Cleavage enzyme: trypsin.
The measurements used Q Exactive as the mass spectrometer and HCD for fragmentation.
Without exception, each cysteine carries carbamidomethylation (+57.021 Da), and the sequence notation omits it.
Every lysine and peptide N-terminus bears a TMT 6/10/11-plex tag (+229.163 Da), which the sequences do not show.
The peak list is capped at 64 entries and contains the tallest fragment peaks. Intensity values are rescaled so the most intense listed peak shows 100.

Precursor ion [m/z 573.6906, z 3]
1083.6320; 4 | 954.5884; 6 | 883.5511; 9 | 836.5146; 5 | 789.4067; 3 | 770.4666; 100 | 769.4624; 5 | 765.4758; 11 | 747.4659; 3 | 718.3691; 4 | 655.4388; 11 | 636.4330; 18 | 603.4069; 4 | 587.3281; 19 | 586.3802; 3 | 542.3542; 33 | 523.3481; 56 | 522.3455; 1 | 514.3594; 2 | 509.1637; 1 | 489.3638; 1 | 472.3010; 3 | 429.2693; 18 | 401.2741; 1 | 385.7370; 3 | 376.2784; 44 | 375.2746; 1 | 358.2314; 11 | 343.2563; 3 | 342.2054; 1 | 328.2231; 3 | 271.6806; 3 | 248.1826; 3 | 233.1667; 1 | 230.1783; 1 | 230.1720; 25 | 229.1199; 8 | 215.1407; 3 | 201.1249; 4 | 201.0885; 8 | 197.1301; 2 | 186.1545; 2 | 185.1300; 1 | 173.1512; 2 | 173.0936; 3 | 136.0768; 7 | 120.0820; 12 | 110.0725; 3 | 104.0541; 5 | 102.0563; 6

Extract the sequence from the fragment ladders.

Given a precursor m/z of 573.6906 and a charge of 3+, the neutral mass equals 1718.050 Da.

Starting from water plus a proton (19.018), the y series reads from the C-terminus:
y1 376.2784: +357.2606 = K(+229.16)
y2 523.3481: +147.0697 = F
y3 636.4330: +113.0849 = L/I
y4 765.4758: +129.0428 = E
y5 836.5146: +71.0388 = A
Going from the last y ion to the whole peptide (MH+): 882.54 = a gap, not read here

b-ion ladder, read starting at the N-terminus, from a single proton (1.007):
b1 358.2314: +357.2241 = Q with the terminal +229.16
b2 429.2693: +71.0379 = A
b3 542.3542: +113.0849 = L/I
b4 655.4388: +113.0846 = L/I
b5 770.4666: +115.0278 = D
b6 883.5511: +113.0845 = L/I
b7 954.5884: +71.0373 = A
b8 1083.6320: +129.0436 = E
Taking water and the last b ion from MH+ leaves 617.41 = a gap, not read here

QALLDIAELFK, calculated mass 1718.038 Da, is the peptide that was matched. The steps do not tell L from I, so the letters chosen there are not shown by the ladders.

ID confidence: 90%
Peaks accounted for:
- E immonium, 102.0563
- F immonium, 120.0820
- internal AE-CO, 173.0936
- internal AL, 185.1300
- internal AE, 201.0885
- internal LD-CO, 201.1249
- internal LD, 229.1199
- intact tag, 230.1720
- internal LLD, 342.2054
- b1, 358.2314
- y1, 376.2784
- a2, 401.2741
- b2, 429.2693
- a3, 514.3594
- y2, 523.3481
- b3, 542.3542
- y3, 636.4330
- b4, 655.4388
- y4-H2O, 747.4659
- y4, 765.4758
- b5, 770.4666
- y5, 836.5146
- b6, 883.5511
- b7, 954.5884
- b8, 1083.6320